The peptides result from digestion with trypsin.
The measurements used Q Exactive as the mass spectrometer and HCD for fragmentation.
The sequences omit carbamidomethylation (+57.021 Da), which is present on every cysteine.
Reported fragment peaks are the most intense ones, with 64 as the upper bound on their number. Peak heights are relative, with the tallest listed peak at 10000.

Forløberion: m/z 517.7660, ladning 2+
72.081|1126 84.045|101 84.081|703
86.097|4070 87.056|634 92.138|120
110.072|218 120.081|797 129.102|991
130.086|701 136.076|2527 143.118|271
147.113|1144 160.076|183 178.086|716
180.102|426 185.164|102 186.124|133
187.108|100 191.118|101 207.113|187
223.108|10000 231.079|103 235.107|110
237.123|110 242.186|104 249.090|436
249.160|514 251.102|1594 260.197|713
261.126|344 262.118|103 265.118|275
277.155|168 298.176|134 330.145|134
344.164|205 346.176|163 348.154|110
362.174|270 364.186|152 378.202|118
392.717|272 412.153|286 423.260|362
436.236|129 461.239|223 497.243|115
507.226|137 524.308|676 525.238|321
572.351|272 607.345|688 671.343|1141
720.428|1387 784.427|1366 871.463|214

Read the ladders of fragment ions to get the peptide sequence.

Neutral mass 1033.517 Da (precursor m/z 517.7660, 2+).

y ladder, read from the C-terminal end, beginning with water plus a proton (19.018):
y1 147.113: +128.095 = K
y2 260.197: +113.084 = L/I
y3 423.260: +163.063 = Y
y4 524.308: +101.048 = T
y5 671.343: +147.035 = M(+15.99)
y6 784.427: +113.084 = L/I
Going from the last y ion to the whole peptide (MH+): 250.10 = a mass that would fit S + Y

b series, read from the N-terminus, starting from a proton (1.007):
b2 251.102: +250.095 = a mass that would fit S + Y
b3 364.186: +113.084 = L/I

From these steps alone: <250.095>LM(ox)TYLK. Mass does not tell L from I, so L stands for either.

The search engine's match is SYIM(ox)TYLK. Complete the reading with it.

SY accounts for the 250.095 gap (calc. 250.095).
Whole peptide: calculated 1033.515 Da, measured 1033.517.

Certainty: very strong, 99%
Annotation: {"K-NH3 immonium": 84.081, "L/I immonium": 86.097, "y(1)-H2O": 129.102, "y(1)-NH3": 130.086, "Y immonium": 136.076, "y(1)": 147.113, "a(2)": 223.108, "internal-M(ox)T-H2O": 231.079, "internal-TY-CO": 237.123, "y(2)-H2O": 242.186, "internal-M(ox)T": 249.090, "internal-YI-CO": 249.160, "b(2)": 251.102, "y(2)": 260.197, "internal-IM(ox)": 261.126, "internal-TY": 265.118, "internal-YI": 277.155, "internal-IM(ox)T-H2O": 344.164, "b(3)-H2O": 346.176, "internal-IM(ox)T": 362.174, "b(3)": 364.186, "internal-TYL": 378.202, "y(6)(2+)": 392.717, "internal-M(ox)TY": 412.153, "y(3)": 423.260, "y(4)": 524.308, "internal-YIM(ox)T": 525.238, "y(5)-CH4SO": 607.345, "y(5)": 671.343, "y(6)-CH4SO": 720.428, "y(6)": 784.427}